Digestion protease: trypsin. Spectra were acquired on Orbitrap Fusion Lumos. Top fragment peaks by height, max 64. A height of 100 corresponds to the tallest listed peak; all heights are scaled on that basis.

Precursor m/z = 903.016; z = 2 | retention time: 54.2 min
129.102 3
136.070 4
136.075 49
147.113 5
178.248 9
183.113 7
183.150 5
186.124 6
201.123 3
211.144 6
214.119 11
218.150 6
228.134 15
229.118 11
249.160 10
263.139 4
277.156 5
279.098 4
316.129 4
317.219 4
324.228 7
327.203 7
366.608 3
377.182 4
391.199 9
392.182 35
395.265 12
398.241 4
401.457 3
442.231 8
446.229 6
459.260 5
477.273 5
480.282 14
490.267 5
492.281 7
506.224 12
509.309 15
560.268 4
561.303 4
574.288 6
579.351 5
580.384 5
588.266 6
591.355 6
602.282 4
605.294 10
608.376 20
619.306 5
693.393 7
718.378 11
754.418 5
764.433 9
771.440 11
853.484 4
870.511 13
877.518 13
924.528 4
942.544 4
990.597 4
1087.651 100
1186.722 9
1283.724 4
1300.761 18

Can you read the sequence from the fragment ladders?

Precursor: m/z 903.016; charge: 2+; neutral mass: 1804.017 Da.

y ladder, starting at 19.018 for water plus a proton, read from the C-terminus:
y1 147.113: +128.095 = K
y2 218.150: +71.037 = A
y3 317.219: +99.069 = V
y4 480.282: +163.063 = Y
y5 579.351: +99.069 = V
y6 693.393: +114.042 = N
y7 764.433: +71.040 = A
y8 877.518: +113.085 = L/I
y9 990.597: +113.079 = L/I
y10 1087.651: +97.054 = P
y11 1186.722: +99.071 = V
y12 1300.761: +114.039 = N
End of the y ladder to MH+: 504.26 = an open gap

The b ladder begins at 1.007 (a proton) and is read from the N-terminus:
b2 229.118: +228.111 = a gap that fits D + L/I, or E + V, or M + P (order open)
b3 392.182: +163.064 = Y
b5 619.306: +227.124 = a gap that fits A + R, or L/I + N, or Q + V (order open)
b6 718.378: +99.072 = V

b 392.182 plus y 1300.761 differs from the neutral mass plus two protons by 113.09 = L/I

From these steps alone: (228.111 Da)YLNVPLLANVYVAK. Mass does not tell L from I, so L stands for either.

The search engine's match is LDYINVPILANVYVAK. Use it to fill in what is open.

The gap of 228.111 is LD, calculated 228.111.
Calculated mass 1804.013 Da; observed 1804.017 Da.

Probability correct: 99%
Assignments: y1-H2O at 129.102 | imm(Y) at 136.075 | y1 at 147.113 | internal PI-CO at 183.150 | internal NV-CO at 186.124 | a2 at 201.123 | internal PI at 211.144 | internal NV at 214.119 | y2 at 218.150 | internal IN at 228.134 | b2 at 229.118 | internal YI-CO at 249.160 | internal VY at 263.139 | internal YI at 277.156 | internal DY at 279.098 | y3 at 317.219 | internal PIL at 324.228 | internal INV at 327.203 | internal NVY at 377.182 | internal YIN at 391.199 | b3 at 392.182 | internal PILA at 395.265 | internal LANV at 398.241 | y4 at 480.282 | internal YINV at 490.267 | internal DYIN at 506.224 | internal PILAN at 509.309 | y5 at 579.351 | b5-NH3 at 602.282 | internal PILANV at 608.376 | b5 at 619.306 | y6 at 693.393 | b6 at 718.378 | y7 at 764.433 | y8 at 877.518 | y9 at 990.597 | y10 at 1087.651 | y11 at 1186.722 | y12 at 1300.761